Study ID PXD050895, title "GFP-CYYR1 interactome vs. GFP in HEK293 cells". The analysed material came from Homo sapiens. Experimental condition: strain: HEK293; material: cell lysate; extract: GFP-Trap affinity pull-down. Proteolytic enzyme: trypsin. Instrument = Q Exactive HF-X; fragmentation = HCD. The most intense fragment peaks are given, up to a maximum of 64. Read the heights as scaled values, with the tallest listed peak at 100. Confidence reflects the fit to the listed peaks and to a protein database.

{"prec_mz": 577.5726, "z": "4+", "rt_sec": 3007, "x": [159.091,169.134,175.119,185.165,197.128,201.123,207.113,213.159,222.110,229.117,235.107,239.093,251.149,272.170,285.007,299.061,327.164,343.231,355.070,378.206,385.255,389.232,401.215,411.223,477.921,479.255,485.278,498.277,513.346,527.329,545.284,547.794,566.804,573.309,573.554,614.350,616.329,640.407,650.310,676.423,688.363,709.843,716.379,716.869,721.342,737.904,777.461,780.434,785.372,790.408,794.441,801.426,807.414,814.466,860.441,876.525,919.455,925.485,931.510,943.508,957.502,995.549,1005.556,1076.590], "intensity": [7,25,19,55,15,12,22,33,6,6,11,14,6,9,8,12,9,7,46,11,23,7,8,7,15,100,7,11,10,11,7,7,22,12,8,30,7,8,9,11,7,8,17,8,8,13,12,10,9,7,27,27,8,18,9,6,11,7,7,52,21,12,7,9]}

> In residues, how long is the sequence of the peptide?
The peptide has 20 residues.

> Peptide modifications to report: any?
No reportable modification.

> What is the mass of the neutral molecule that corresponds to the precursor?
Neutral mass = 4 × (m/z − 1.00728) = 2306.261 Da.

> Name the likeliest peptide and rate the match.
HAARELFGIHVAEVTYKPLR
Certainty: 0.99
Lower-ranked matches: none

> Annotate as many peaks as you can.
- 175.12: y1
- 378.21: b10+++
- 385.26: y3
- 389.23: y6++
- 411.22: b11+++
- 477.92: b13+++
- 498.28: b9++
- 513.35: y4
- 566.80: b10++
- 573.31: parent-NH3++++
- 573.55: parent-NH3++++ isotope
- 616.33: b11++
- 676.42: y5
- 716.38: b13++
- 777.46: y6
- 807.41: b7-H2O
- 876.53: y7
- 995.55: b9
- 1005.56: y8
- 1076.59: y9

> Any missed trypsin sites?
1 missed: after R4.